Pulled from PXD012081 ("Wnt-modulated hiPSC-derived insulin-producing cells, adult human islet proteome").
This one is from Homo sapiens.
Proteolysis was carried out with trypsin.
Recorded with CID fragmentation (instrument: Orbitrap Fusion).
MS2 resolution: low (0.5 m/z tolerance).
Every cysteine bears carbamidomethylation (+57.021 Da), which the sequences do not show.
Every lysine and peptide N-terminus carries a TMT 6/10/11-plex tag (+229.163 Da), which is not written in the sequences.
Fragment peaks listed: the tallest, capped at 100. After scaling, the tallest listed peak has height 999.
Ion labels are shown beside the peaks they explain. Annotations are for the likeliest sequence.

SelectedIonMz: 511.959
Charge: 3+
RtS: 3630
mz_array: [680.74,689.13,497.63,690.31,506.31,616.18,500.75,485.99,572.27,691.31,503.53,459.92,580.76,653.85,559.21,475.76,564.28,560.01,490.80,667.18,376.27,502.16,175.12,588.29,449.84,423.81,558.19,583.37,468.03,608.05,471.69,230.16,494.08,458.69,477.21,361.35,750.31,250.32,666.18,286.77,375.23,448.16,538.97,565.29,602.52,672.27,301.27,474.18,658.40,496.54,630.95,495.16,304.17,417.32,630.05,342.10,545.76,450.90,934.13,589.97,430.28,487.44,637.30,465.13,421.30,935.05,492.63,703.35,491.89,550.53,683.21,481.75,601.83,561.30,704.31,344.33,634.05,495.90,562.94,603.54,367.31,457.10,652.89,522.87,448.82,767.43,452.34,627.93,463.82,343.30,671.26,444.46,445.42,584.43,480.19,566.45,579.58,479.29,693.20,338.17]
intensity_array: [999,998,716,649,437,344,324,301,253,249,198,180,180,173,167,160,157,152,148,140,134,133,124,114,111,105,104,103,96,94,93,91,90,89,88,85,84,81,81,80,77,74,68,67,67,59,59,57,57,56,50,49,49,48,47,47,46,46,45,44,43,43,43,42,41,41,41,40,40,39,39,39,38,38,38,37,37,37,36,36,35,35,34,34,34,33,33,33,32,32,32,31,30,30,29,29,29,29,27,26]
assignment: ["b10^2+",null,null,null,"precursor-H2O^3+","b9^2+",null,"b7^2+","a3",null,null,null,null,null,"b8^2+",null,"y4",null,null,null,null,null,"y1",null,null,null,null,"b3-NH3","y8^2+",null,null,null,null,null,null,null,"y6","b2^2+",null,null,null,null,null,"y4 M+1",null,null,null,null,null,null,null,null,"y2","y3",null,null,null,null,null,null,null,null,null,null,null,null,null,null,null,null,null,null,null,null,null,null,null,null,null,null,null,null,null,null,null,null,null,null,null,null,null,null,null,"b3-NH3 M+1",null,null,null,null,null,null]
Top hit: IRTPSGEFLER - very strong, 99%
Modifications: only the fixed ones
Monoisotopic mass: 1532.8514 Da
Intensity explained: 29%
Bonds covered: 7 of 10
Measured neutral mass: 1532.855 Da
Order not fixed by the main ion series: I1-R2, P4-S5, G6-E7